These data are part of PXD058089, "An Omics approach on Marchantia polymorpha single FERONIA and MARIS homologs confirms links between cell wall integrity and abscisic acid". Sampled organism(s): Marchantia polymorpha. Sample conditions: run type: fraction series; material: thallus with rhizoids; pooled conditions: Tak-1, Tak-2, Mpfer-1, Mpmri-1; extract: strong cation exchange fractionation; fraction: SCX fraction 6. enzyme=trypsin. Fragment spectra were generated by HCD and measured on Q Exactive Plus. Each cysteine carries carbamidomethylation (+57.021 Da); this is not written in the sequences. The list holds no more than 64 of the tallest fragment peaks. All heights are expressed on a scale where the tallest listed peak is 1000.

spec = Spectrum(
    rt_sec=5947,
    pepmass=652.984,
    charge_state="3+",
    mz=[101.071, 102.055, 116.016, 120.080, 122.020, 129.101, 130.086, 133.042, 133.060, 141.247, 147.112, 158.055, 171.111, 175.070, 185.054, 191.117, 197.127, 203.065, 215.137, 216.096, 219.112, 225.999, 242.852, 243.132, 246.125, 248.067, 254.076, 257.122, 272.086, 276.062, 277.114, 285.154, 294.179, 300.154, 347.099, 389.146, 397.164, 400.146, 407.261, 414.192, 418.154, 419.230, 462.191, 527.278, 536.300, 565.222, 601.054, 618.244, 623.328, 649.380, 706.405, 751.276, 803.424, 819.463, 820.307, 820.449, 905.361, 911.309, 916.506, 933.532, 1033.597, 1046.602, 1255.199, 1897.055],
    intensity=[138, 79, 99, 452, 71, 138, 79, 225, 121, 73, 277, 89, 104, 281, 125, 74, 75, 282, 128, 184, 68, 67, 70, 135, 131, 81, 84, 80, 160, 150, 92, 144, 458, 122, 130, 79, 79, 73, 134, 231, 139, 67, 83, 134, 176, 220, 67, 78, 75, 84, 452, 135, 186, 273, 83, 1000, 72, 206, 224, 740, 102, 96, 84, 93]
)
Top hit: DSSQFADCILNGLEIFK 0.99
Mods: only the fixed ones
Monoisotopic mass: 1955.9299 Da
Share of listed intensity explained: 79%
Bond coverage: 13 of 16
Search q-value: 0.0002
Measured neutral mass: 1955.930 Da
Stretches of unproven order: D1-S2, S3-Q4, A6-D7
Ions assigned: imm. Q = 101.071, imm. E = 102.055, imm. F = 120.080, y1-H2O = 129.101, y1-NH3 = 130.086, imm. C(cam) = 133.042, y1 = 147.112, int GL = 171.111, a2 = 175.070, b2-H2O = 185.054, int FA-CO = 191.117, b2 = 203.065, int LE-CO = 215.137, int SQ = 216.096, int FA = 219.112, int LE = 243.132, int DC-CO = 248.067, b3-H2O = 272.086, int DC = 276.062, int LNG = 285.154, y2 = 294.179, int GLE = 300.154, int ADC = 347.099, int DCI = 389.146, b4-H2O = 400.146, y3 = 407.261, int NGLE = 414.192, b4 = 418.154, int QFAD = 462.191, y4 = 536.300, b5 = 565.222, b6-H2O = 618.244, y5 = 649.380, y6 = 706.405, b7 = 751.276, y7-NH3 = 803.424, y7 = 820.449, b8 = 911.309, y8-NH3 = 916.506, y8 = 933.532, y9 = 1046.602